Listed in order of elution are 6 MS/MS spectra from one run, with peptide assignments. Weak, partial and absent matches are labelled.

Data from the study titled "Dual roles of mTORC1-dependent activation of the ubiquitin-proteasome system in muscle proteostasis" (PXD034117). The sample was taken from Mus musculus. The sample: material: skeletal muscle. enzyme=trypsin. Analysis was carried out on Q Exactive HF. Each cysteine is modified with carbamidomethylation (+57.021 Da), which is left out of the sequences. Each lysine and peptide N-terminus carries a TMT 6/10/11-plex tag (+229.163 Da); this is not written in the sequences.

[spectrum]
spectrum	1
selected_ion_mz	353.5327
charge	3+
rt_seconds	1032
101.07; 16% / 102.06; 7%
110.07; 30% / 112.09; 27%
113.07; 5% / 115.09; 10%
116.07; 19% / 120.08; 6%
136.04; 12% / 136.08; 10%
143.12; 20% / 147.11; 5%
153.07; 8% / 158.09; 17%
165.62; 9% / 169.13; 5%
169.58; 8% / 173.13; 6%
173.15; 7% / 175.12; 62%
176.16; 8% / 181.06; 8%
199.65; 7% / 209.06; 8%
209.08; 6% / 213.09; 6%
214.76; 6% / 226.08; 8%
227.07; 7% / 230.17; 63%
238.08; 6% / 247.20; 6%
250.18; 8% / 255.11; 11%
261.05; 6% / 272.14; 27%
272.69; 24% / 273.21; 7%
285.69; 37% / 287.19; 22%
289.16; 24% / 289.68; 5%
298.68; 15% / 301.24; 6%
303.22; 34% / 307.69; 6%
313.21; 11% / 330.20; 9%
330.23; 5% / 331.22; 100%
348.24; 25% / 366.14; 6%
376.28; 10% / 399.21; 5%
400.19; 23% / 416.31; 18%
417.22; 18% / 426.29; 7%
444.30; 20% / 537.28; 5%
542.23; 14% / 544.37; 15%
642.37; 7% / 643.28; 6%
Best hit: unknown

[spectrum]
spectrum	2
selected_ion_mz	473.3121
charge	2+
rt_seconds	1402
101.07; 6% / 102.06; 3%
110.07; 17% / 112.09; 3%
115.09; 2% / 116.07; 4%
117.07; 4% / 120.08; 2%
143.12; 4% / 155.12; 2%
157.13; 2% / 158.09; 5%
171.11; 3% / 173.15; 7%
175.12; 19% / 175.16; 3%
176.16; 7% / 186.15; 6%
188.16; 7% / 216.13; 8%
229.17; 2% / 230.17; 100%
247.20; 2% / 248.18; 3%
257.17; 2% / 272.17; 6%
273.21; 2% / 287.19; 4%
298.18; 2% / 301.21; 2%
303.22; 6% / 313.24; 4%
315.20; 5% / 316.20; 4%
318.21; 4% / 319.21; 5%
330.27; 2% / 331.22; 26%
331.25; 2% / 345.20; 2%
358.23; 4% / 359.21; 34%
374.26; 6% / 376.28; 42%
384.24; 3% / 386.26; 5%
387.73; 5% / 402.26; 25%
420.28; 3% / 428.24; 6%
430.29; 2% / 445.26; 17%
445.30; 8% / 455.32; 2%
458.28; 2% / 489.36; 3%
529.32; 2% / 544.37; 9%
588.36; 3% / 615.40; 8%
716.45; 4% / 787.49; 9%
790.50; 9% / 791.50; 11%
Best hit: no peptide assigned

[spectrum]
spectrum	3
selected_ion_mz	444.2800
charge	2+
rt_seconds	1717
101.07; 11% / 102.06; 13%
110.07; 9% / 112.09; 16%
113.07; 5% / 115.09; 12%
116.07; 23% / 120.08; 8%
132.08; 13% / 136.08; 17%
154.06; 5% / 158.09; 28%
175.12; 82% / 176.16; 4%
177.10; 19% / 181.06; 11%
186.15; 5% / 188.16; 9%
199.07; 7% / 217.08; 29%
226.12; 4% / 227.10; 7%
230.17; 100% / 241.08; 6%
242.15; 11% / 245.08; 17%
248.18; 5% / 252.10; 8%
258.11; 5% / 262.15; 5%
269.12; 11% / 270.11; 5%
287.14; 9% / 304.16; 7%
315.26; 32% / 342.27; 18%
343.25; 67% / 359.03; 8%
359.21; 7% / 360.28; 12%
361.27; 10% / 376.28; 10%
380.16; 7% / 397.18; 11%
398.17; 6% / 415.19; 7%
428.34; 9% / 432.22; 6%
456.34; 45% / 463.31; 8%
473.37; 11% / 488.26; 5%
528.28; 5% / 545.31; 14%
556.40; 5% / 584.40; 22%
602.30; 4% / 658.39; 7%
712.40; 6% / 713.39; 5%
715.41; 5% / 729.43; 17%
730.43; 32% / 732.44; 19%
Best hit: unknown

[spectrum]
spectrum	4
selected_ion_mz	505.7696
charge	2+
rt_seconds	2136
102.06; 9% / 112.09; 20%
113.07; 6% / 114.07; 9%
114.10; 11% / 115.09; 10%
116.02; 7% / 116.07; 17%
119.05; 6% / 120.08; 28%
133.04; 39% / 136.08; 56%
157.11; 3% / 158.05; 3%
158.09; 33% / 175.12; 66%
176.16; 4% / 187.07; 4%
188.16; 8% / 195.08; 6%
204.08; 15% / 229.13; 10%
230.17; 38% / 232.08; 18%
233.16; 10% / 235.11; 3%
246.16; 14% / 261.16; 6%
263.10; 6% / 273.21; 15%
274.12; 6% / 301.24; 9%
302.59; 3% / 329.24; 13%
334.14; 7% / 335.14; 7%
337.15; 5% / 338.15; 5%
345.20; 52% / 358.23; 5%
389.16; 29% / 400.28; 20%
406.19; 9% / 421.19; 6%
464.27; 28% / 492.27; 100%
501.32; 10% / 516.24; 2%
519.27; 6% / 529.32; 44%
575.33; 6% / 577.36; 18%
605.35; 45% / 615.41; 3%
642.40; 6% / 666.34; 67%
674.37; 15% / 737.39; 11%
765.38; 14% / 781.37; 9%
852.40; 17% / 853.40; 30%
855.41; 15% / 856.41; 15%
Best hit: unknown

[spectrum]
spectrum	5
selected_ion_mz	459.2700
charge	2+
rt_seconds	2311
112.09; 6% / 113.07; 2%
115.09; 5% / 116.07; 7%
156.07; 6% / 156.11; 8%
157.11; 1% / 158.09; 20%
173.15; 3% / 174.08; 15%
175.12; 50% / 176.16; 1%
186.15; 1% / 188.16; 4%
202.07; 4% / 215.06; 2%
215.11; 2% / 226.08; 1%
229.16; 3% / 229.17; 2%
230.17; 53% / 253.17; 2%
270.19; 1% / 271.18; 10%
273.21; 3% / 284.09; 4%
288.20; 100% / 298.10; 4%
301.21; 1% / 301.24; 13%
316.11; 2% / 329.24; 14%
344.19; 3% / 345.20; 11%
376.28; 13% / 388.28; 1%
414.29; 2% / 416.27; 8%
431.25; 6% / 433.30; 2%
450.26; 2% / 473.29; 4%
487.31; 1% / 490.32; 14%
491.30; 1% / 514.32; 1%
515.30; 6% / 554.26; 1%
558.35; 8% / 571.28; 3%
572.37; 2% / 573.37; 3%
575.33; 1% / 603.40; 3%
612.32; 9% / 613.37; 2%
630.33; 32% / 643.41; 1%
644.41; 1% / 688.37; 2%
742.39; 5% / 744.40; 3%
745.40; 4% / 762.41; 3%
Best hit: no reliable match

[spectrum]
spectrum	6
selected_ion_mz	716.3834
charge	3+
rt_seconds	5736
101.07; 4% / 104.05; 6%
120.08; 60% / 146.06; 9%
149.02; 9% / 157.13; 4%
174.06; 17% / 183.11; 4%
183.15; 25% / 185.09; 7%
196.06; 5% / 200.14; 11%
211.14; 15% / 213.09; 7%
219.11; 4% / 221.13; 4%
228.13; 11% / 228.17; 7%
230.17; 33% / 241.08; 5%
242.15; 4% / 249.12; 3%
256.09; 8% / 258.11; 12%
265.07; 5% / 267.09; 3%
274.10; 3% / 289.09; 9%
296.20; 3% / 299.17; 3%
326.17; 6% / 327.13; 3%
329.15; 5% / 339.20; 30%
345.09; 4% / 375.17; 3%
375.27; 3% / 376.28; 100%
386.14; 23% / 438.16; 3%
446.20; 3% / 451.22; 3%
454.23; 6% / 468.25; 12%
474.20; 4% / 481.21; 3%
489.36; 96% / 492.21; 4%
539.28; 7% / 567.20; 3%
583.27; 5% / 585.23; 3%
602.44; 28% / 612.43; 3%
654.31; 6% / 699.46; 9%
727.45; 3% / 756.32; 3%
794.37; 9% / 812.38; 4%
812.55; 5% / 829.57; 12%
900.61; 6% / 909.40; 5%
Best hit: no peptide assigned